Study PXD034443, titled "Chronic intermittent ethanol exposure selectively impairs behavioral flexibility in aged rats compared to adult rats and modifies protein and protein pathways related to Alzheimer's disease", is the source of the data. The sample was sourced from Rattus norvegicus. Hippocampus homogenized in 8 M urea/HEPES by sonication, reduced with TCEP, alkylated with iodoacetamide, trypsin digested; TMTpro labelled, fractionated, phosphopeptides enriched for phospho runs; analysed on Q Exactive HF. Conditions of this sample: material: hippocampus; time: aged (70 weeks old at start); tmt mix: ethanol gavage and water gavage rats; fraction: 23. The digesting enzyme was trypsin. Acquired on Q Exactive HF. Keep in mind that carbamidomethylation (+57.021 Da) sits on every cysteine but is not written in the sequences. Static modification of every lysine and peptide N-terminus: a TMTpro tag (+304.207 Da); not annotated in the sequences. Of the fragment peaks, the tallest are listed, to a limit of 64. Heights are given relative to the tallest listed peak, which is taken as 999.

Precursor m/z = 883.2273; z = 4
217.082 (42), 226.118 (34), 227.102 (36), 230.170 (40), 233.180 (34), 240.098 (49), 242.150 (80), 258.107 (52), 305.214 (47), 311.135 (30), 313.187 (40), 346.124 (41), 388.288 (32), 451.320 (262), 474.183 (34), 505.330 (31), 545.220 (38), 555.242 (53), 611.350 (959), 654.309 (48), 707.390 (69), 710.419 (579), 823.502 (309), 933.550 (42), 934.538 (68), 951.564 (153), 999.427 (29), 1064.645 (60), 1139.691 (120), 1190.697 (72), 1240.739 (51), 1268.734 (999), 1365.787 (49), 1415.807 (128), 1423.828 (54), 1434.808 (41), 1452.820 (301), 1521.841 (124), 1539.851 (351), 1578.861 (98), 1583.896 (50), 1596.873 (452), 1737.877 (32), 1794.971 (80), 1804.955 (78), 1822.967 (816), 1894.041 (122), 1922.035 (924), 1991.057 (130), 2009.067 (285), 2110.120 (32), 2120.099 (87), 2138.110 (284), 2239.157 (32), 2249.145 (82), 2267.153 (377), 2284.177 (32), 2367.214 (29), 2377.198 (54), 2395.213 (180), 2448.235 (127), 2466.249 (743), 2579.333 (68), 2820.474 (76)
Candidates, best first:
#1 SLSDKEPSSGPEVSEEQALQLVCK: 99%
Modified residues: only the fixed ones | Chemical formula: C133[13C]21H256N32[15N]6O52S | Error: -0.1 ppm | Intensity explained: 92% | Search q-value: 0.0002 | Precursor neutral mass: 3528.880 Da | Residues the ladder does not order: S1-L2, S3-D4, P11-E12
Matched peaks:
SE internal 217.082
EP internal 227.102
EQ-H2O internal 240.098
LQ internal 242.150
EQ internal 258.107
cleaved tag 305.214
QAL internal 313.187
SEE internal 346.124
y1 451.320
SEEQ internal 474.183
b2 505.330
PSSGPE internal 555.242
y2 611.350
b4 707.390
y3 710.419
y4 823.502
y5-NH3 934.538
y5 951.564
y6 1064.645
b5 1139.691
a6 1240.739
b6 1268.734
b7 1365.787
b8-H2O 1434.808
b8 1452.820
b9 1539.851
b10-H2O 1578.861
b10 1596.873
a12 1794.971
b12-H2O 1804.955
b12 1822.967
a13 1894.041
b13 1922.035
y15 1991.057
b14 2009.067
a15 2110.120
b15-H2O 2120.099
b15 2138.110
a16 2239.157
b16-H2O 2249.145
b16 2267.153
a17 2367.214
b17-H2O 2377.198
b17 2395.213
b18-H2O 2448.235
b18 2466.249
b19 2579.333
b21 2820.474